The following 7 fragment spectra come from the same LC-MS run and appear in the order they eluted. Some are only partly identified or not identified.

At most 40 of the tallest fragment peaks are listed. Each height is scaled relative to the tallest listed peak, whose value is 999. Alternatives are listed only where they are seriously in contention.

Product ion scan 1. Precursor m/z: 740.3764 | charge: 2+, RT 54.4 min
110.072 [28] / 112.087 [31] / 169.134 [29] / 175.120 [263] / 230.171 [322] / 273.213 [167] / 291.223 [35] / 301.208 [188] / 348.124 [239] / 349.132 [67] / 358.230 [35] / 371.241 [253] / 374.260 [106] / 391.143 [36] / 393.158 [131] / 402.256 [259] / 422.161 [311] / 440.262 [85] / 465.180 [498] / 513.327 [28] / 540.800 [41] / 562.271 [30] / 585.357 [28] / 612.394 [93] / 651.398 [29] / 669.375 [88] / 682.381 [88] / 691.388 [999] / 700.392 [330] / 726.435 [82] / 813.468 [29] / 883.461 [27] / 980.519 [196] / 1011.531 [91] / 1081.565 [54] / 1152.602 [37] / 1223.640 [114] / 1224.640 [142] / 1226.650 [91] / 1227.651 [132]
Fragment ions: 175.120 = y(1)+ | 371.241 = y(3)+ | 301.208 = b(1)+ | 402.256 = b(2)+ | 612.394 = b(4)+ | 726.435 = b(5)+ | 813.468 = b(6)+ | 440.262 = y(4)-H3PO4+ | 883.461 = y(8)-H3PO4+ | 980.519 = y(9)-H3PO4+ | 1081.565 = y(10)-H3PO4+ | 1011.531 = b(8)-H3PO4+ | 273.213 = a(1)+ | 374.260 = a(2)+ | 691.388 = p-H3PO4++ | 112.087 = imm. R-NH3 | 230.171 = whole tag
Rank 1: [TMT6plex]-ATPLNSES[Phospho]PVR
Conf.: 0.99
PTMs: a TMT 6/10/11-plex tag on the N-terminus and phosphorylation on S8
Bond coverage: 7 of 10
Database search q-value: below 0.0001
Taxon: Mus musculus

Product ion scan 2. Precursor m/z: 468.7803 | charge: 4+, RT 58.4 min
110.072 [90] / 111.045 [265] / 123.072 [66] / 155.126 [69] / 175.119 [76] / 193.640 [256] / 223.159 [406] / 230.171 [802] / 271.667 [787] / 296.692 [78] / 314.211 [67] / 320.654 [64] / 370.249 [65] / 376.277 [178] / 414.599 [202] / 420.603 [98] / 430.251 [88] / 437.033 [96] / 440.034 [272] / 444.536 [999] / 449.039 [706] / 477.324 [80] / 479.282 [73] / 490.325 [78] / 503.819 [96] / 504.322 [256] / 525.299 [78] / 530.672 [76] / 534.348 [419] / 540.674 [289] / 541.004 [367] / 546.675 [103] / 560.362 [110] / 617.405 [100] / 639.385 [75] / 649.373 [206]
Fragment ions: 376.277 = y(1)+ | 477.324 = y(2)+ | 534.348 = y(3)+ | 649.373 = y(4)+ | 503.819 = y(5)++ | 560.362 = y(6)++ | 193.640 = b(1)++ | 320.654 = b(3)++ | 271.667 = b(3)-H3PO4++ | 230.171 = whole tag
Rank 1: [TMT6plex]-RSS[Phospho]IIK[TMT6plex]DGTK[TMT6plex]
Conf.: 0.70
Runners-up: [TMT6plex]-RS[Phospho]SIIK[TMT6plex]DGTK[TMT6plex], 0.30
The peaks do not settle the modification site.
Taxon: Mus musculus

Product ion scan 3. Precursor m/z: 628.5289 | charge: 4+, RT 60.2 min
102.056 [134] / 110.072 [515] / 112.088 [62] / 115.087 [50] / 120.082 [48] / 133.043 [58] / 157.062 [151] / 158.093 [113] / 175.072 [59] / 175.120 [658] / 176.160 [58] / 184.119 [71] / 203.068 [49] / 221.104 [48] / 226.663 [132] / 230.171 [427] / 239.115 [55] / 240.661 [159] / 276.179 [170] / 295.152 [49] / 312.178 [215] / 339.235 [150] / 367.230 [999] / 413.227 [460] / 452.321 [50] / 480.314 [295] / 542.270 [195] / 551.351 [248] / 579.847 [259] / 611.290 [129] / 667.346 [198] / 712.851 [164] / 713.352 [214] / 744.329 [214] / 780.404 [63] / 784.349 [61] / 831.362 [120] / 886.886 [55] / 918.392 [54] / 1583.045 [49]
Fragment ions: 175.120 = y(1)+ | 312.178 = y(2)+ | 413.227 = y(3)+ | 542.270 = y(4)+ | 744.329 = y(6)+ | 831.362 = y(7)+ | 918.392 = y(8)+ | 367.230 = b(1)+ | 184.119 = b(1)++ | 480.314 = b(2)+ | 240.661 = b(2)++ | 551.351 = b(3)+ | 276.179 = b(3)++ | 158.093 = y(1)-NH3+ | 295.152 = y(2)-NH3+ | 611.290 = y(5)-H2O+ | 780.404 = b(5)-H3PO4+ | 712.851 = b(10)-H3PO4++ | 339.235 = a(1)+ | 452.321 = a(2)+ | 157.062 = internal SS-H2O | 175.072 = internal SS | 203.068 = internal SD | 221.104 = internal TH-H2O | 239.115 = internal TH | 102.056 = imm. E | 110.072 = imm. H | 112.088 = imm. R-NH3 | 120.082 = imm. F | 133.043 = imm. C(cam) | 230.171 = whole tag | 713.352 = b(10)-H3PO4++ M+1
Rank 1: [TMT6plex]-HLAC[Carbamidomethyl]S[Phospho]PERFDASSDSETHR
Conf.: 0.99
PTMs: a TMT 6/10/11-plex tag on the N-terminus, carbamidomethylation on C4 and phosphorylation on S5
Bond coverage: 10 of 18
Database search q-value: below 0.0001
Taxon: Mus musculus

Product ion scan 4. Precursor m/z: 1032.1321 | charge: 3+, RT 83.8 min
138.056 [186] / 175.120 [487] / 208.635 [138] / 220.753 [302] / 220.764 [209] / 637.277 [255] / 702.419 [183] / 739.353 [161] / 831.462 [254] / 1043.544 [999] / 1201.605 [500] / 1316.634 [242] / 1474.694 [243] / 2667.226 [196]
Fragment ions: 175.120 = y(1)+ | 702.419 = y(6)+ | 831.462 = y(7)+ | 1043.544 = y(9)+ | 1201.605 = y(11)+ | 1316.634 = y(12)+ | 1474.694 = y(14)+ | 637.277 = b(9)-H2O++
Rank 1: [TMT6plex]-RSSSNES[Phospho]FSSNQSADSAPDEETLALR
Conf.: 0.15
Runners-up: [TMT6plex]-RSSS[Phospho]NESFSSNQSADSAPDEETLALR, 0.15; [TMT6plex]-RS[Phospho]SSNESFSSNQSADSAPDEETLALR, 0.15; [TMT6plex]-RSS[Phospho]SNESFSSNQSADSAPDEETLALR, 0.15; anything else, 0.40
The peaks do not settle the modification site.

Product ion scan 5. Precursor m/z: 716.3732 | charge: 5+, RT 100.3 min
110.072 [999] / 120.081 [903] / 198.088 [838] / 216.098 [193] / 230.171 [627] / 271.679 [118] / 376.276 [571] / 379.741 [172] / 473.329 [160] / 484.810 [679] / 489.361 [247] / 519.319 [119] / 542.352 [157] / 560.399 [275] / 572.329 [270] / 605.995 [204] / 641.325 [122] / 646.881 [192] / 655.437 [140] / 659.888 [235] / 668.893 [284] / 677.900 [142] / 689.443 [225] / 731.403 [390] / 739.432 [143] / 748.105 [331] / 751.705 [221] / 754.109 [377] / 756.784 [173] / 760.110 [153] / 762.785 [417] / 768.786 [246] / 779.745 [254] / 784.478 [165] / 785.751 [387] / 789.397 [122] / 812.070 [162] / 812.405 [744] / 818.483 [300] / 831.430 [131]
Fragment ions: 376.276 = y(1)+ | 489.361 = y(2)+ | 560.399 = y(3)+ | 689.443 = y(4)+ | 818.483 = y(5)+ | 572.329 = b(4)+ | 731.403 = b(11)++ | 751.705 = b(17)+++ | 789.397 = b(18)+++ | 110.072 = imm. H | 230.171 = whole tag
Rank 1: [TMT6plex]-EAAAVGSSSK[TMT6plex]DERS[Phospho]PQNLSHAVEEALK[TMT6plex]
Conf.: 0.60
Runners-up: [TMT6plex]-EAAAVGSSSK[TMT6plex]DERSPQNLS[Phospho]HAVEEALK[TMT6plex], 0.25; anything else, 0.15
The peaks do not settle the modification site.
Taxon: Mus musculus

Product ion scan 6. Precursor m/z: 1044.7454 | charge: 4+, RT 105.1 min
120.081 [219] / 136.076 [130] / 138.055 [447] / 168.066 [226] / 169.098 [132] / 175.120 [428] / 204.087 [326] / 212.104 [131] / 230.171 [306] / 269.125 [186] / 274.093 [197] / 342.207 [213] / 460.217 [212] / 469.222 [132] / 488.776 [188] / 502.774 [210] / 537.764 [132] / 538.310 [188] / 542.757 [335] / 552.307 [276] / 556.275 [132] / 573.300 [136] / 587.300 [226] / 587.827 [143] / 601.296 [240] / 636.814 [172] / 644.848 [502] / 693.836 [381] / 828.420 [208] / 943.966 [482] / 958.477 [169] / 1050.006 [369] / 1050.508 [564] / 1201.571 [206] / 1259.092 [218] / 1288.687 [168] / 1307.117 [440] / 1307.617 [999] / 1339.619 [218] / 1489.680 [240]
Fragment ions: 175.120 = y(1)+ | 573.300 = y(5)+ | 828.420 = y(8)+ | 1489.680 = y(15)+ | 943.966 = y(18)++ | 1050.006 = y(20)++ | 601.296 = b(8)++ | 636.814 = b(9)++ | 693.836 = b(10)++ | 556.275 = y(5)-NH3+ | 342.207 = b(4)-H3PO4++ | 469.222 = b(6)-H2O++ | 502.774 = b(7)-H3PO4++ | 542.757 = b(7)-H2O++ | 552.307 = b(8)-H3PO4++ | 587.827 = b(9)-H3PO4++ | 1288.687 = b(10)-H3PO4+ | 644.848 = b(10)-H3PO4++ | 169.098 = internal PA | 212.104 = internal PN | 269.125 = internal PNG | 120.081 = imm. F | 136.076 = imm. Y | 230.171 = whole tag | 1050.508 = y(20)++ M+1
Rank 1: [TMT6plex]-RLS[Phospho]DSSFVANLPNGYM[Oxidation]PDLQRPESSSSSPASPATER
Conf.: 0.70
Runners-up: [TMT6plex]-RLSDS[Phospho]SFVANLPNGYM[Oxidation]PDLQRPESSSSSPASPATER, 0.10; [TMT6plex]-RLSDSS[Phospho]FVANLPNGYM[Oxidation]PDLQRPESSSSSPASPATER, 0.05
The peaks do not settle the modification site.
Taxon: Mus musculus

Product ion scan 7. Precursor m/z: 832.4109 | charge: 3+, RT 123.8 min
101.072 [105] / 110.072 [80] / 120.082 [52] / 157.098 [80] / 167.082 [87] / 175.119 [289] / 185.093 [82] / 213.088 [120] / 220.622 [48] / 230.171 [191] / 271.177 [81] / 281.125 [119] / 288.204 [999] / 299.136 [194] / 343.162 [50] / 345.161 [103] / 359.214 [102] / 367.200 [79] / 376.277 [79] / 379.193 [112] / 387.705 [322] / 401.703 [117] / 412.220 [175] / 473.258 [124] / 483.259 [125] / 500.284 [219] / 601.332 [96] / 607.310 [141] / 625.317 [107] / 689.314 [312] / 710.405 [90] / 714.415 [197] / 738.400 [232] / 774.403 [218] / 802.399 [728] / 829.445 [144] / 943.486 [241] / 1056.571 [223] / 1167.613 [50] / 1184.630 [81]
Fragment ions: 175.119 = y(1)+ | 288.204 = y(2)+ | 500.284 = y(4)+ | 601.332 = y(5)+ | 714.415 = y(6)+ | 829.445 = y(7)+ | 943.486 = y(8)+ | 1056.571 = y(9)+ | 1184.630 = y(10)+ | 359.214 = b(1)+ | 473.258 = b(2)+ | 271.177 = y(2)-NH3+ | 483.259 = y(4)-NH3+ | 1167.613 = y(10)-NH3+ | 689.314 = b(4)-H3PO4+ | 802.399 = b(5)-H3PO4+ | 157.098 = internal PS-CO | 167.082 = internal PS-H2O | 185.093 = internal PS | 213.088 = internal PD | 281.125 = internal PSN-H2O | 299.136 = internal PSN | 343.162 = internal LND | 412.220 = internal LPSN | 101.072 = imm. Q | 230.171 = whole tag
Rank 1: [TMT6plex]-ENM[Oxidation]S[Phospho]LPSNLQLNDLTPDLR
Conf.: 0.98
PTMs: a TMT 6/10/11-plex tag on the N-terminus, oxidation on M3 and phosphorylation on S4
Bond coverage: 11 of 18
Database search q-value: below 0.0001
Taxon: Mus musculus

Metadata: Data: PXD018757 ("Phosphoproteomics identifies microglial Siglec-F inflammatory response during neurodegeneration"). Material from Mus musculus was analysed. Conditions of this sample: method: TMT labelled, phosphopeptide enrichment, LC-MS/MS. Digest: trypsin. Spectra were acquired by HCD fragmentation.